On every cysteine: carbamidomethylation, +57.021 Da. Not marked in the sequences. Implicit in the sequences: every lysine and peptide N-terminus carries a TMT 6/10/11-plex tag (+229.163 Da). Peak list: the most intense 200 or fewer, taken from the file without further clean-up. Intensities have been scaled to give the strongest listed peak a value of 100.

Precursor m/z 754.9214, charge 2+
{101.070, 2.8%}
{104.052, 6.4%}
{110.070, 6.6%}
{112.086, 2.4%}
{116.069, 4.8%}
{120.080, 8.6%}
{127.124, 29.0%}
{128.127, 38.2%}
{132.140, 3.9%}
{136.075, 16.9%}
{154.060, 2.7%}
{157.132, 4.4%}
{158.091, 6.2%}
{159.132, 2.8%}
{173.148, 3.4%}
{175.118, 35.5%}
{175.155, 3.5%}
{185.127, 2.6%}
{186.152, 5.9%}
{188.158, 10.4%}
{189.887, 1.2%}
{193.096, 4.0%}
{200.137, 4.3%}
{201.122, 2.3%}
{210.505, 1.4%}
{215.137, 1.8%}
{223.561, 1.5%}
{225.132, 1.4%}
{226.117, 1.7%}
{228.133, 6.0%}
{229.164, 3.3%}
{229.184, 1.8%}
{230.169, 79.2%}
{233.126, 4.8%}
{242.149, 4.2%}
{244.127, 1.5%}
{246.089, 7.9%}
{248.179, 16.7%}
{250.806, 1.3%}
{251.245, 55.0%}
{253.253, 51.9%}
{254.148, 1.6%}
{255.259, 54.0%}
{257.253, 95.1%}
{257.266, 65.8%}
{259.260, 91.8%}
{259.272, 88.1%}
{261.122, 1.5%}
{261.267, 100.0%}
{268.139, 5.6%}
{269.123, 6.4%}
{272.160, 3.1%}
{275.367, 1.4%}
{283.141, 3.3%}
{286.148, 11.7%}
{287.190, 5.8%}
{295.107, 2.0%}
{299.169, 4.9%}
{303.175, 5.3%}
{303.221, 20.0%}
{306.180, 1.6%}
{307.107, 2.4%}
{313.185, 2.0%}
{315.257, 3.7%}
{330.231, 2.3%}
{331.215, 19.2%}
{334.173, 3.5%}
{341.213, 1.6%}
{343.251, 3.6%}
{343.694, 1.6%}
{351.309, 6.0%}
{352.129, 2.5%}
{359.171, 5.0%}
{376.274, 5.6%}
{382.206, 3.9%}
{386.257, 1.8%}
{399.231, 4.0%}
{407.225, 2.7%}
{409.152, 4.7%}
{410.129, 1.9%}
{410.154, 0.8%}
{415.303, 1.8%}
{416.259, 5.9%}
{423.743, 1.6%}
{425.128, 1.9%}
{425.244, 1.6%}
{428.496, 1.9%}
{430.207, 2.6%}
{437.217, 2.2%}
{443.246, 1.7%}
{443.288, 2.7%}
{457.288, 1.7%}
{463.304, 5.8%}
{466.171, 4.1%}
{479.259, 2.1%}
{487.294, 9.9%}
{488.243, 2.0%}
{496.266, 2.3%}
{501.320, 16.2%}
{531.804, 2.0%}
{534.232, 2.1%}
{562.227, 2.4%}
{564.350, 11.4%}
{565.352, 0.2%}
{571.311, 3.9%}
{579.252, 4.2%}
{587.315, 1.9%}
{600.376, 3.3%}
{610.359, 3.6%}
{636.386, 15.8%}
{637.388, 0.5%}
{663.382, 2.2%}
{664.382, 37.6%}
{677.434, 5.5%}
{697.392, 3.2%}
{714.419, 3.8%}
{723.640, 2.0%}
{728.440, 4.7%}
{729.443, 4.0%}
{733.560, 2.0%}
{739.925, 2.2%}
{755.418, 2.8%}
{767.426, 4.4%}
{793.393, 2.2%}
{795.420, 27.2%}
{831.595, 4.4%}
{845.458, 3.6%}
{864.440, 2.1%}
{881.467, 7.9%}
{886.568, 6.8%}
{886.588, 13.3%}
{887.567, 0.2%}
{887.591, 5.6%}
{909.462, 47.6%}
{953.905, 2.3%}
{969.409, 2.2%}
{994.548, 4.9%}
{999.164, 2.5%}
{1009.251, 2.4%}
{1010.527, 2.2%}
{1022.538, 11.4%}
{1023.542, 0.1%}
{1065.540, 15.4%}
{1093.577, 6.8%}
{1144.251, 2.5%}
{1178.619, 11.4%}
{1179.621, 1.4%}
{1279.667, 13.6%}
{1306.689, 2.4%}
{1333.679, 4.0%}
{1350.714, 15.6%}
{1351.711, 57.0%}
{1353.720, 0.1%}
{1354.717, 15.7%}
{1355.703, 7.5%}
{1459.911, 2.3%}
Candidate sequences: {"TLGYMNIALQR": "99%"}
PTMs: only the fixed ones
Calculated mass: 1507.8384 Da
Precursor error: -6.7 ppm
Share of listed intensity explained: 34%
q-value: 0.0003
Protein match: CD109 antigen (MGAL_10B009140, A0A8B6GYA0)
Position in protein: 1041-1051
Organism: Mytilus galloprovincialis
Observed mass: 1507.828 Da
Order not fixed by the main ion series: none
Interpreted peaks: cleaved tag at 230.169, b6 at 909.462, reporter at 128.127, b4 at 664.382, y1 at 175.118, reporter at 127.124, b5 at 795.420, a1 at 303.221, b1 at 331.215, imm. Y at 136.075, b3 at 501.320, a4 at 636.386, y9 at 1065.540, y2-NH3 at 286.148, b7 at 1022.538, y10 at 1178.619, y4 at 487.294, a6 at 881.467, b8 at 1093.577, imm. M at 104.052, y1-NH3 at 158.091, y3 at 416.259, y2 at 303.175, internal MNI at 359.171, a7 at 994.548, internal NIA at 299.169, internal YMN at 409.152, a5 at 767.426, internal GYMN at 466.171, y3-NH3 at 399.231, y6 at 714.419, y7 at 845.458, internal LGY at 334.173, y5 at 600.376, y6-NH3 at 697.392, imm. Q at 101.070, internal MNIA at 430.207, internal GYM at 352.129, imm. R-NH3 at 112.086, internal ALQ at 313.185, y10 M+1 at 1179.621, internal YMN M+1 at 410.154, a4 M+1 at 637.388, b7 M+1 at 1023.542

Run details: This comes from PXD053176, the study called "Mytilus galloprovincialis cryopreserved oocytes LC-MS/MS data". Origin (species): Mytilus galloprovincialis. Sample details: material: oocytes; multiplexed conditions: seawater control, DMSO 1.5 M, ethylene glycol 1.5 M, each cryoprotectant with flash freezing or monitored slow freezing; fraction: 7. The digestion used trypsin. Instrument for these spectra: LTQ Orbitrap Elite.